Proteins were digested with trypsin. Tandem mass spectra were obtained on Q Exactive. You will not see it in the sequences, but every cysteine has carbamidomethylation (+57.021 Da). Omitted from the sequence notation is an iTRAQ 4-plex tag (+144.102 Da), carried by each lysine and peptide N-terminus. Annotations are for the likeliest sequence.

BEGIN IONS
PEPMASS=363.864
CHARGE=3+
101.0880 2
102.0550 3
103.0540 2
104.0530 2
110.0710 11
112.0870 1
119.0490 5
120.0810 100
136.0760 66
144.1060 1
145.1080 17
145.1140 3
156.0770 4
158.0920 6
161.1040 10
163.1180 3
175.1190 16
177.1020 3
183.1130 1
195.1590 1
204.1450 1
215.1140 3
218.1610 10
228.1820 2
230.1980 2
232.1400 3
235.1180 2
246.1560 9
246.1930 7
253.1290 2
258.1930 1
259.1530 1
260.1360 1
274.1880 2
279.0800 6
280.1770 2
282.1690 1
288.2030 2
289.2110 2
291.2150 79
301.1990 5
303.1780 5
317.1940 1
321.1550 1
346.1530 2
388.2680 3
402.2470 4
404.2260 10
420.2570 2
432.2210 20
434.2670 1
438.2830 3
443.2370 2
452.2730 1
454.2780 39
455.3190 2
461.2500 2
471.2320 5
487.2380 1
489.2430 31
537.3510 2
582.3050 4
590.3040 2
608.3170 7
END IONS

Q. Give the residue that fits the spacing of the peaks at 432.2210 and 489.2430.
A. A residue mass of 57.0215, that of glycine (G), matches the observed gap of 57.0220.

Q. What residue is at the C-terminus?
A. K, that is, lysine.

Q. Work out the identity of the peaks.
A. 291.2150 is y1, 454.2780 is y2, 246.1560 is b1, 303.1780 is b2, 432.2210 is b3, 489.2430 is b4, 274.1880 is y1-NH3, 471.2320 is b4-H2O, 218.1610 is a1, 404.2260 is a3, 461.2500 is a4, 102.0550 is immonium E, 120.0810 is immonium F, 136.0760 is immonium Y, 145.1080 is tag ion

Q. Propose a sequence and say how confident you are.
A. TGEGFYK
ID confidence: secure, 99%

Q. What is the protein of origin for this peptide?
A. Hydroxyacyl-coenzyme A dehydrogenase, mitochondrial (Hadh, Q61425), residues 306 to 312.

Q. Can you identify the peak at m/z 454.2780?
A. The signal at m/z 454.2780 corresponds to y2, namely the last 2 residues (YK), charge 1+.